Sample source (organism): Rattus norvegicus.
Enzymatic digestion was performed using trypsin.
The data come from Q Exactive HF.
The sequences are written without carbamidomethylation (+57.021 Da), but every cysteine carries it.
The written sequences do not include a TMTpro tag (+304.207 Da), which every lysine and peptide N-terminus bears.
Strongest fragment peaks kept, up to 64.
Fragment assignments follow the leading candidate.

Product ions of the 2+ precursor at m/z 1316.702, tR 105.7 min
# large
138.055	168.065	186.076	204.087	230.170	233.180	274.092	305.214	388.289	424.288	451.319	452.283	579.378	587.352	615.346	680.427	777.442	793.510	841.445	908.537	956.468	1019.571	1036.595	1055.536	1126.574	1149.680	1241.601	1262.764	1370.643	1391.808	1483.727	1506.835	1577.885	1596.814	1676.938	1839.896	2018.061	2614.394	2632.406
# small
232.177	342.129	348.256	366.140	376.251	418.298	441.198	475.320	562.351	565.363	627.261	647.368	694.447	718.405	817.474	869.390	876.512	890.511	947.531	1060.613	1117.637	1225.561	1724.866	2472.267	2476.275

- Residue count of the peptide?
  The peptide is 17 residues long.

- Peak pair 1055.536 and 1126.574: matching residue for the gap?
  With a residue mass of 71.037, alanine (A) matches the gap of 71.038.

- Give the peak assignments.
  y1 +K	451.319
y2 +Q	579.378
y3 +T	680.427
y4 +I	793.510
y5 +D	908.537
y6 +Q	1036.595
y7 +I	1149.680
y8 +L	1262.764
y9 +E	1391.808
y10 +D	1506.835
y12 +VA	1676.938
y15 +PED	2018.061
b1 +F	452.283
b2 +Y	615.346
b4 +PE	841.445
b5 +D	956.468
b6 +V	1055.536
b7 +A	1126.574
b8 +D	1241.601
b9 +E	1370.643
b10 +L	1483.727
b11 +I	1596.814
b12 +Q	1724.866
b13 +D	1839.896
y2-NH3	562.351
y6-NH3	1019.571
a1	424.288
a2	587.352
precursor	2632.406
internal PED	342.129
internal PEDV	441.198
internal PEDVAD	627.261
whole tag	305.214

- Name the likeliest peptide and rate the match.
  * FYPEDVADELIQDITQK 99%

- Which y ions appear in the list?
  y1, y2, y3, y4, y5, y6, y7, y8, y9, y10, y12 and y15.

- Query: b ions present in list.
  b1, b2, b4, b5, b6, b7, b8, b9, b10, b11, b12 and b13.

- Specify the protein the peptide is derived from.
  Ezrin (Ezr, P31977), residues 84 to 100.